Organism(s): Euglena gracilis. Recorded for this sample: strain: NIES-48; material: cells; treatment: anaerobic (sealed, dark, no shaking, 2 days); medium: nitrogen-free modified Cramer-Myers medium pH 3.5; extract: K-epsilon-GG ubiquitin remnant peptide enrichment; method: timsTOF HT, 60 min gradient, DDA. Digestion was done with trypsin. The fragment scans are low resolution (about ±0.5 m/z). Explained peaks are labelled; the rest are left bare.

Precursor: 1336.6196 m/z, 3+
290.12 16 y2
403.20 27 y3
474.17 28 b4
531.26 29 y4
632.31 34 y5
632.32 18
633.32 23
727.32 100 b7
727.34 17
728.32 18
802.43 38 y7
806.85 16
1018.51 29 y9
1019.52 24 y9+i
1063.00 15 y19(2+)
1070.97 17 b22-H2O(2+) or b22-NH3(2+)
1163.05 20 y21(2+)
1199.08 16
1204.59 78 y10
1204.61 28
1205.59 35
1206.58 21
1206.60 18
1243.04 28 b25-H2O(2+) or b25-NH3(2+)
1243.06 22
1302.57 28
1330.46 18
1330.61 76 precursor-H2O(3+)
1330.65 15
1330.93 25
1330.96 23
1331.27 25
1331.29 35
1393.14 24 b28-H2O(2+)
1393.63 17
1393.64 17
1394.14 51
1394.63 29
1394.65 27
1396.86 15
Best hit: M(ox)TPQPGVPAEEC(cam)GAAVAAESSTGTWTTVWTDGLTQLDR isolated at M+1 (85%)
Mods: oxidation on M1 and carbamidomethylation on C12
Molecular formula: C170H264N46O62S2
Matched intensity: 51%